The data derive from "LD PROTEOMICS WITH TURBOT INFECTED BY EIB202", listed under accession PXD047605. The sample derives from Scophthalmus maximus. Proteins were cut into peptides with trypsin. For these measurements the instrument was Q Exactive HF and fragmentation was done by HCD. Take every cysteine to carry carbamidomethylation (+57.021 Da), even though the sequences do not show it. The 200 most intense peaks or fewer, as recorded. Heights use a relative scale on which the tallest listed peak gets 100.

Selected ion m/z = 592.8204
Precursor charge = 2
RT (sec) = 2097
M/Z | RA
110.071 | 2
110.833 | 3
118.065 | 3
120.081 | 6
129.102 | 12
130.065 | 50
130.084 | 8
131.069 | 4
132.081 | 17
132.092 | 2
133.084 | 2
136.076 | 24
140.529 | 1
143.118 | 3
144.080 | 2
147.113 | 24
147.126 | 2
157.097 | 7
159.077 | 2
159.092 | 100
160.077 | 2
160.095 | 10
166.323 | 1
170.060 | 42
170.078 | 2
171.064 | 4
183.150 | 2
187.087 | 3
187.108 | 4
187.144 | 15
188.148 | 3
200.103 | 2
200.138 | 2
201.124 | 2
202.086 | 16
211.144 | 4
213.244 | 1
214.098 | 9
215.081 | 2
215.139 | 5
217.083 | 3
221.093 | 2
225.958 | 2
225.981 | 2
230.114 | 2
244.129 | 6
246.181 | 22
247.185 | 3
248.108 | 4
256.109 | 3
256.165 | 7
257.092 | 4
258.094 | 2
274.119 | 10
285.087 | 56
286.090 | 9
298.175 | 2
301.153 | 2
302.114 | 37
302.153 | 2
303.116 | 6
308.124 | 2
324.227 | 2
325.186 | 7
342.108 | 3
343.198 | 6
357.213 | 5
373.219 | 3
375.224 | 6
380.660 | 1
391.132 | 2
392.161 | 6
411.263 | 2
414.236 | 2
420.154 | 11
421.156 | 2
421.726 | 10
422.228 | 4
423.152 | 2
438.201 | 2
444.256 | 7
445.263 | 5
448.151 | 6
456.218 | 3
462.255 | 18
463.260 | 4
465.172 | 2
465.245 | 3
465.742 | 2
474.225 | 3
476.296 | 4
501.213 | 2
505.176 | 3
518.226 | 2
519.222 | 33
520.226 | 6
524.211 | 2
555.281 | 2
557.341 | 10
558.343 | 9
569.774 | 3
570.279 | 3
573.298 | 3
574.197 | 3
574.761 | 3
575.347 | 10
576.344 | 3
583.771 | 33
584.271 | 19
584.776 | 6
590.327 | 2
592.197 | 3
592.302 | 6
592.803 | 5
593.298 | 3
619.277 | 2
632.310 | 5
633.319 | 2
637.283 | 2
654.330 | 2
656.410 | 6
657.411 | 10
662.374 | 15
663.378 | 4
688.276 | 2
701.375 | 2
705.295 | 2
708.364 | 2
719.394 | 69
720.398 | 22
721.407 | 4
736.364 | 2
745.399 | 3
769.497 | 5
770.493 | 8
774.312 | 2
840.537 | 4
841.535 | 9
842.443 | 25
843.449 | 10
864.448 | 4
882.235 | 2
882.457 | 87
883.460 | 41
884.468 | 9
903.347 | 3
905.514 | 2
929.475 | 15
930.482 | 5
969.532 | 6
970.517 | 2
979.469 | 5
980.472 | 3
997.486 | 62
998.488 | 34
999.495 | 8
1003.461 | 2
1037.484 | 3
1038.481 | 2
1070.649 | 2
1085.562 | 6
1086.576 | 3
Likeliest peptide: VGVSPLLPCDK
ID confidence: firm
Modified residues: only the fixed ones
Monoisotopic mass: 1183.6271 Da
Precursor mass error: -0.7 ppm
Share of listed intensity explained: 14%
Backbone bonds with an ion: 8 of 10
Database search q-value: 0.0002
Protein match: Malate dehydrogenase putative (SMAX5B_005074, A0A2U9BWF1)
Residues: 348-358
Neutral mass: 1183.626 Da
What each peak is:
y1	147.113
y4	519.222
y5	632.310
y6	745.399
y7	842.443
y7^2+	421.726
y8	929.475
y8^2+	465.245
y10	1085.562
b2	157.097
b3	256.165
b4	343.198
y1-NH3	130.084
y2-H2O	244.129
y4-H2O	501.213
b4-H2O	325.186
a2	129.102
y7^2+ iso1	422.228
y8^2+ iso1	465.742
y4 iso1	520.226
y5 iso1	633.319
y7 iso1	843.449
y8 iso1	930.482
Probable co-eluting peptide: WDYGSLSEVK, charge 2, m/z 592.29; its peaks: y2 246.181, b2 302.114, y3 375.224, y4 462.255, y6 662.374, y7 719.394, y8 882.457, y9 997.486